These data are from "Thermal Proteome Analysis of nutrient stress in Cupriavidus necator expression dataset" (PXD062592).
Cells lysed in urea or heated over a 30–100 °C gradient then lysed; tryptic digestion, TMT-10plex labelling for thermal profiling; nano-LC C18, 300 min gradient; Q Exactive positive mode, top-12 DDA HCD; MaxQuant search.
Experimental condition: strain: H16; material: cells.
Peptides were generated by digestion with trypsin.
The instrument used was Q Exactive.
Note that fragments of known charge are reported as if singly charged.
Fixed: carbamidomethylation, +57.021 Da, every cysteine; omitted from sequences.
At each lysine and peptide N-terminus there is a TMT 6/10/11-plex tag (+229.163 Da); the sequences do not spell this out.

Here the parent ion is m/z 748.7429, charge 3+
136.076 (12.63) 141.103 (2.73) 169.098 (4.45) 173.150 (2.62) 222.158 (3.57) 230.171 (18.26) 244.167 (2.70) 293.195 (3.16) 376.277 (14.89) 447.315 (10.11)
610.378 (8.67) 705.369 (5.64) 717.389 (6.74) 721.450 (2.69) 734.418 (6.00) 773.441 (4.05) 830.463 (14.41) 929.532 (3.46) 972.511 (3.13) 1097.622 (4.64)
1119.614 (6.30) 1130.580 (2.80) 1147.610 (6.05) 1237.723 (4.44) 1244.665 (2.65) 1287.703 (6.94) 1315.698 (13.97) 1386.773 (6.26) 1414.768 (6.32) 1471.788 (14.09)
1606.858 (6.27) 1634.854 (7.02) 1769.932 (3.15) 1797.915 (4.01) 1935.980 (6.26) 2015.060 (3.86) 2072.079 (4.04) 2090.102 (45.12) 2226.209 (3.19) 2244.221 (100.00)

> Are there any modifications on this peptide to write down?
No, none.

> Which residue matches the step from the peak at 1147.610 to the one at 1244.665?
With a residue mass of 97.053, proline (P) matches the gap of 97.055.

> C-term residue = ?
Lysine, written K.

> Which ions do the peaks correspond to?
2244.221 [precursor]; 230.171 [intact tag]; 376.277 [y1]; 830.463 [y5]; 1471.788 [b14]; 1315.698 [b12]; 136.076 [immonium Y]; 447.315 [y2]; 610.378 [y3]; 1634.854 [b15]; 1287.703 [a12]; 717.389 [b5-NH3]; 1414.768 [b13]; 1119.614 [a10]; 1606.858 [a15]; 1386.773 [a13]; 1147.610 [b10]; 734.418 [b5]; 1097.622 [y8]; 773.441 [y4]; 1797.915 [b16]; 929.532 [y6]; 1769.932 [a16]; 972.511 [b8-NH3]; 1130.580 [b10-NH3]; 1244.665 [b11]

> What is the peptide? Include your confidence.
1. GYAGRPASASPAVGYYAK, 99%

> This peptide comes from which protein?
2-oxoglutarate dehydrogenase E1 component (odhA, Q59106), residues 910 to 927.